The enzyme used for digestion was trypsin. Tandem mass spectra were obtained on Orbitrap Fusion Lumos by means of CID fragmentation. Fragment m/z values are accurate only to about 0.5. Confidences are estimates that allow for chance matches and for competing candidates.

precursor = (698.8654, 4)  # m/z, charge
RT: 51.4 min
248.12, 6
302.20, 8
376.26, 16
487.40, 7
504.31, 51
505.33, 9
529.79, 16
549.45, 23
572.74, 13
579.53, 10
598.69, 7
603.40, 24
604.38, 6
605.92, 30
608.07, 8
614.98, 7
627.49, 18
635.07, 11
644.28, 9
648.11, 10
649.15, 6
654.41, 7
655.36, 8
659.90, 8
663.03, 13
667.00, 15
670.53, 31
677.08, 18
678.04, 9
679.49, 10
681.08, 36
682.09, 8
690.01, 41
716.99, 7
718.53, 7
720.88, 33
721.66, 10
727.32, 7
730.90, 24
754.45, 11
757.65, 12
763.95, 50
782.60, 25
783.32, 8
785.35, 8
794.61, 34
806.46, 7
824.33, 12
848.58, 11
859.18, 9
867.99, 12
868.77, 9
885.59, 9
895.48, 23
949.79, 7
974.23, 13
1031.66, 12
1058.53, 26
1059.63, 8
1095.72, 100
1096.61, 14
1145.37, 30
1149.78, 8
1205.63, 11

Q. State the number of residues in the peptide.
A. Number of residues: 21.

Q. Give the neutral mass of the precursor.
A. Using (m/z − 1.00728) × 4, the mass is 2791.432 Da.

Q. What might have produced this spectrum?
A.
1) (ac)-M(ox)IASHLLAYFFTELNHDQVQK(tmt), secure

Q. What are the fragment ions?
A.
302.20 → y3²⁺
376.26 → y1
487.40 → y2-NH3
504.31 → y2
505.33 → y2 iso1
529.79 → b9²⁺
549.45 → y7²⁺
603.40 → y3
604.38 → y3 iso1
605.92 → y8²⁺
670.53 → y9²⁺
677.08 → b11²⁺
718.53 → b12-H2O²⁺
720.88 → y10²⁺
727.32 → b12²⁺
730.90 → b18³⁺
763.95 → b19³⁺
794.61 → y11²⁺
806.46 → b7-H2O
824.33 → b7
848.58 → b14²⁺
867.99 → y12²⁺
895.48 → b8
949.79 → y13²⁺
974.23 → b16²⁺
1031.66 → b17²⁺
1058.53 → b9
1059.63 → b9 iso1
1095.72 → b18²⁺
1145.37 → b19²⁺
1205.63 → b10

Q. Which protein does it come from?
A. Hexokinase-2 (HK2, P52789), residues 1 to 21.

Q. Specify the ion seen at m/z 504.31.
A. That peak, m/z 504.31, is y2: the last 2 residues (QK), charge 1+.

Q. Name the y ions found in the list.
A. y1, y2, y3, y7, y8, y9, y10, y11, y12 and y13.

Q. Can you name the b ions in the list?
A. b7, b8, b9, b10, b11, b12, b14, b16, b17, b18 and b19.